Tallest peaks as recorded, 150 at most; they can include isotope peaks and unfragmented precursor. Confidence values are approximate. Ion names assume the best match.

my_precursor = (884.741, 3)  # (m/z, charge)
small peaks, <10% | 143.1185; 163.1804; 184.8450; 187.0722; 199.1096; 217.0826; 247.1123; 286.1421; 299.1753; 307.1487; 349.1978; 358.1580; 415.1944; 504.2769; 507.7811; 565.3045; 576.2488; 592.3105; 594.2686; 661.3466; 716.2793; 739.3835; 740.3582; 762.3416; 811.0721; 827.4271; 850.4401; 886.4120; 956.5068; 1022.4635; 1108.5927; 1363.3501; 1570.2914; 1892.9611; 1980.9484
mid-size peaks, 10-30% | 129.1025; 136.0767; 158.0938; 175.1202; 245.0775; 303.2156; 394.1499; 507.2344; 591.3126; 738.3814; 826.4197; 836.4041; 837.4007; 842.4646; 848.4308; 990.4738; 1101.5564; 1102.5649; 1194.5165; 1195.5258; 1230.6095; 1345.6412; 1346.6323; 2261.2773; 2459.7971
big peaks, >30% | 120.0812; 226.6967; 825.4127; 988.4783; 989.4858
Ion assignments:
F immonium: 120.0812
Y immonium: 136.0767
y1-NH3: 158.0938
y1: 175.1202
int EG: 187.0722
int SE: 217.0826
int ED: 245.0775
b2: 247.1123
int DGL: 286.1421
b3: 394.1499
y4: 504.2769
b4: 507.2344
b5-H2O: 576.2488
y5: 591.3126
y5 13C: 592.3105
b5: 594.2686
y6: 738.3814
y6 13C: 739.3835
y7: 825.4127
y7 13C: 826.4197
y7 13C2: 827.4271
b7: 836.4041
b7 13C: 837.4007
y8: 988.4783
y8 13C: 989.4858
b9: 1022.4635
y9: 1101.5564
y9 13C: 1102.5649
b11: 1194.5165
b11 13C: 1195.5258
y10: 1230.6095
y11: 1345.6412
ID: M(+15.99)VM(+15.99)ISLEGEDGLDEIYSFSESLR (0.99)
Calculated mass: 2651.1983 Da
Bonds covered: 16 of 22
Organism: Homo sapiens
Neutral mass: 2651.201 Da
Stretches of unproven order: M1-V2, L6-E7, G8-E9, D10-G11, E20-L22

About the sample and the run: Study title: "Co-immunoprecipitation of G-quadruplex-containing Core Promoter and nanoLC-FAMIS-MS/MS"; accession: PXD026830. The material is from Homo sapiens. Experimental condition: strain: HEK293T; material: nuclear extract; extract: pull-down with biotinylated G4-containing core promoter DNA; treatment: vehicle (DMSO). Enzyme used for proteolysis: trypsin. Instrument and fragmentation method: Orbitrap Exploris 480, HCD.